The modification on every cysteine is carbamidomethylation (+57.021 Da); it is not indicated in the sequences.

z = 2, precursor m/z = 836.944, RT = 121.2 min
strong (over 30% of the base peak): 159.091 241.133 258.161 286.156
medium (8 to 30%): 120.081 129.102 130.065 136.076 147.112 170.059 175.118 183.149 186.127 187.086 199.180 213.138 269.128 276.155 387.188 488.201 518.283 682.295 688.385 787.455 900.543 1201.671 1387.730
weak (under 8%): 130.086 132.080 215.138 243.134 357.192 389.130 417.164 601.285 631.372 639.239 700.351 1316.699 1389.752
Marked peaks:
147.11 → y1+ +K
276.16 → y2+ +E
518.28 → y4+ +LE
631.37 → y5+ +I
688.39 → y6+ +G
787.46 → y7+ +V
900.54 → y8+ +I
1201.67 → y11+ +SDV
1316.70 → y12+ +D
1387.73 → y13+ +A
286.16 → b2+ +WV
357.19 → b3+ +A
129.10 → y1-H2O+
130.09 → y1-NH3+
387.19 → y3-H2O+
258.16 → a2+
215.14 → LE-CO internal
243.13 → LE internal
389.13 → ADSD internal
417.16 → DSDV internal
159.09 → immonium W
Candidates: {"WVADSDVIVGILEEK": "99%"}
PTMs: none
Chemical formula: C76H121N17O25
Explained intensity: 60%
Measured neutral mass: 1671.873 Da
Order not shown by the fragments: W1-V2, S5-V7, L12-E13

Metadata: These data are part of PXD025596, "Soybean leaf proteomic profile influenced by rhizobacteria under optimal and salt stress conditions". The specimen is from Glycine max. The sample: material: leaf; setting: growth chamber, vermiculite; time: 28 days after planting. Digest: trypsin. Instrument of acquisition: Q Exactive HF.